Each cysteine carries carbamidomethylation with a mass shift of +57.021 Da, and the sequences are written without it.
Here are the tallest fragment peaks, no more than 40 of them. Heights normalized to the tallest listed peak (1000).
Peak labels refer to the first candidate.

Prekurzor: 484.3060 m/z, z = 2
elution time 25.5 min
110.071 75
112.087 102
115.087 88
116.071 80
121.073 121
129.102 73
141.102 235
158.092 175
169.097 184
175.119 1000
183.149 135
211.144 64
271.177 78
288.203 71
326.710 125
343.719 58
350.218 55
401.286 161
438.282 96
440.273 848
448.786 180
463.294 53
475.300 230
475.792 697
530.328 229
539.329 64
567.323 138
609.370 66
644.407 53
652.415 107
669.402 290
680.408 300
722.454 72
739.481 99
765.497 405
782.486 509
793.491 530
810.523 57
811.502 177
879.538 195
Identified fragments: {"175.119": "y(1)", "440.273": "y(7)-17^2", "475.792": "parent-17^2", "793.491": "b(7)", "782.486": "y(6)-17", "765.497": "a(7)", "680.408": "b(6)", "669.402": "y(5)-17", "141.102": "a(2)", "475.300": "parent-18^2", "530.328": "y(4)", "879.538": "y(7)-17", "169.097": "b(2)", "448.786": "y(7)^2", "158.092": "y(1)-17", "401.286": "y(3)", "567.323": "b(5)", "183.149": "int. PL-28", "652.415": "a(6)", "112.087": "immonium R-17", "438.282": "b(4)", "271.177": "y(2)-17", "722.454": "int. PLRELL", "288.203": "y(2)", "609.370": "int. PLREL", "539.329": "a(5)", "211.144": "int. PL", "343.719": "y(5)^2"}
Hits:
#1 APLRELLR | 0.99
Chemical formula: C43H78N14O11
Precursor mass error: -0.0 ppm
Intensity explained: 87%
Cleavages seen: 7 of 7
Precursor neutral mass: 966.597 Da
Stretches of unproven order: none

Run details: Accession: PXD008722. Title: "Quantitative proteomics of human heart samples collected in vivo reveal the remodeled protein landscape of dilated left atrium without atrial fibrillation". Biological source: Homo sapiens. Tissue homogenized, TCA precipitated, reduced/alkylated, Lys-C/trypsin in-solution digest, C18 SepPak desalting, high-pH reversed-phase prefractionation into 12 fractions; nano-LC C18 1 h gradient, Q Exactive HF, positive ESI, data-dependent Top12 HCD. Experimental condition: material: right atrium biopsy; clinical group: mitral valve regurgitation; fraction: 3. Digest: trypsin. Spectra were acquired by HCD fragmentation.